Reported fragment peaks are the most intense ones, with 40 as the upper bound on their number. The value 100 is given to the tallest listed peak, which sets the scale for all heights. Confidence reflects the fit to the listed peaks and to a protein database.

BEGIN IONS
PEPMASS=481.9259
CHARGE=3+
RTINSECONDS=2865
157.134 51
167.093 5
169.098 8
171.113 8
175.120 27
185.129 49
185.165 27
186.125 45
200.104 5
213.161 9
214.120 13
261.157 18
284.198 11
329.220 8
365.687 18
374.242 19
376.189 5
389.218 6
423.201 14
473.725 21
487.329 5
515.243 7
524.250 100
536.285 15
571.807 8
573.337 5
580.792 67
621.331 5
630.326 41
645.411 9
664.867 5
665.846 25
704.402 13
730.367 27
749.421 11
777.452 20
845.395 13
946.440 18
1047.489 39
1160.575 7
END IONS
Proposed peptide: LAVITTDH(+57.02)FVDR 0.90
PTMs: carbamidomethylation on H8
Chemical formula: C64H102N18O20
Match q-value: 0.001
Order taken from the database: V10-D11
Annotation: y1 175.120 | y3 389.218 | y4 536.285 | y5 730.367 | y5²⁺ 365.687 | y6 845.395 | y6²⁺ 423.201 | y7 946.440 | y7²⁺ 473.725 | y8 1047.489 | y8²⁺ 524.250 | y9 1160.575 | y9²⁺ 580.792 | y10²⁺ 630.326 | y11²⁺ 665.846 | b2 185.129 | b3 284.198 | y8-H2O²⁺ 515.243 | a2 157.134 | internal AV 171.113 | internal VI-CO 185.165 | internal VI 213.161

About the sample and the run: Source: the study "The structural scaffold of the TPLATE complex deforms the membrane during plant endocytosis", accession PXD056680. Sample origin: Arabidopsis thaliana. Protein digestion was performed with trypsin.